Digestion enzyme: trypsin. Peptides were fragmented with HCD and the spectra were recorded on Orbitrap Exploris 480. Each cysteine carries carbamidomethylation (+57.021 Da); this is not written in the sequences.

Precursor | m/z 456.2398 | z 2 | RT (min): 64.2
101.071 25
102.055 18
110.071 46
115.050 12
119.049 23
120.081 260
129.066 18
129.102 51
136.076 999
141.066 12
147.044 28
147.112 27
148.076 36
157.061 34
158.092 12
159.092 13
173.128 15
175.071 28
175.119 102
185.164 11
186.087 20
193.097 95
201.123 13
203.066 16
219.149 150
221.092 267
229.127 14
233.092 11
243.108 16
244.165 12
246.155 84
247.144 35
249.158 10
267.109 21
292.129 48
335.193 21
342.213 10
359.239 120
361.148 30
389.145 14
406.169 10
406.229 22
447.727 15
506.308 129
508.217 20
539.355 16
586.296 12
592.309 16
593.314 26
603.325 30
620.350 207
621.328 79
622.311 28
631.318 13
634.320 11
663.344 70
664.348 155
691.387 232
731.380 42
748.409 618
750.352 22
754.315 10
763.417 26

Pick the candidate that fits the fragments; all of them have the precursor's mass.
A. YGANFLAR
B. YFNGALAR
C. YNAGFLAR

A (YGANFLAR). Matched b and y ions: 10 for A, 4 for B and 6 for C.

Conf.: 99%
Peaks accounted for: 101.071 (int GA-CO), 120.081 (immonium F), 129.066 (int GA), 136.076 (immonium Y), 158.092 (y1-NH3), 175.119 (y1), 186.087 (int AN), 193.097 (a2), 221.092 (b2), 229.127 (y2-NH3), 243.108 (int GAN), 246.155 (y2), 292.129 (b3), 342.213 (y3-NH3), 359.239 (y3), 389.145 (b4-NH3), 406.169 (b4), 447.727 (prec-NH3(2+)), 506.308 (y4), 603.325 (y5-NH3), 620.350 (y5), 691.387 (y6), 731.380 (y7-NH3), 748.409 (y7)
Likely interfering peptide: FVAWATSK [z=2] - 147.112 (y1), 247.144 (b2), 335.193 (y3), 406.229 (y4), 592.309 (y5), 663.344 (y6)